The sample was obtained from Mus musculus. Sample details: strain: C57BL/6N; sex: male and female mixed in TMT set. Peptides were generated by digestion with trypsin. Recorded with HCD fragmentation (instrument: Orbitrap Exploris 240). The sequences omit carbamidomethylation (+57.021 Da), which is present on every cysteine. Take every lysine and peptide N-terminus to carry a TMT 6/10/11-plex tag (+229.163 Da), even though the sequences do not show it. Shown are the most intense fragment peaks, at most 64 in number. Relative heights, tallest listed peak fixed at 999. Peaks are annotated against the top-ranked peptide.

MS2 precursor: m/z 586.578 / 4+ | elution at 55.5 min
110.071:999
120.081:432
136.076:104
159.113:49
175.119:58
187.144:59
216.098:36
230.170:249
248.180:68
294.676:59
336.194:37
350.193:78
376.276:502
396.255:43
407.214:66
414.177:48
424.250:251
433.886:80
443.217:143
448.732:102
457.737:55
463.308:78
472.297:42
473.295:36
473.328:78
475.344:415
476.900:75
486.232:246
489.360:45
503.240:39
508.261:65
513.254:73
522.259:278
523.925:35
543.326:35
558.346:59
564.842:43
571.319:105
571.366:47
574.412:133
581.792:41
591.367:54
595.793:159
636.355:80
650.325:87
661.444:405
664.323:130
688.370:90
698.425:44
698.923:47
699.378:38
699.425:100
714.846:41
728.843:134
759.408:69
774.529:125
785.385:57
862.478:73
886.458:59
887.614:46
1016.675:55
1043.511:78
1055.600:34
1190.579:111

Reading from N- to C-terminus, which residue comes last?
Lysine (K).

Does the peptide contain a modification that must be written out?
No reportable modification.

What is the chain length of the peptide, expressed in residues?
16 residues long.

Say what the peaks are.
376.276	y1 +K
475.344	y2 +V
574.412	y3 +V
661.444	y4 +S
774.529	y5 +I
887.614	y6 +L
424.250	b2 +GH
571.319	b3 +F
699.378	b4 +Q
350.193	b4^2
407.214	b5^2 +N
457.737	b6^2 +T
1043.511	b7 +E
522.259	b7^2
1190.579	b8 +F
595.793	b8^2
664.323	b9^2 +H
443.217	b9^3
728.843	b10^2 +E
486.232	b10^3
785.385	b11^2 +L
523.925	b11^3
448.732	b6-H2O^2
513.254	b7-H2O^2
396.255	a2
543.326	a3
216.098	NT internal
414.177	EFH internal
110.071	imm H
120.081	imm F
230.170	intact tag

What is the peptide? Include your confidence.
GHFQNTEFHELISVVK
Match probability: 99%
Alternative assignments: none found

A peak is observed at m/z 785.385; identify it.
The annotation at m/z 785.385 is b11^2, which stands for the first 11 residues (GHFQNTEFHEL), charge 2+.

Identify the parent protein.
Serine hydrolase RBBP9 (Rbbp9, O88851), residues 164 to 179.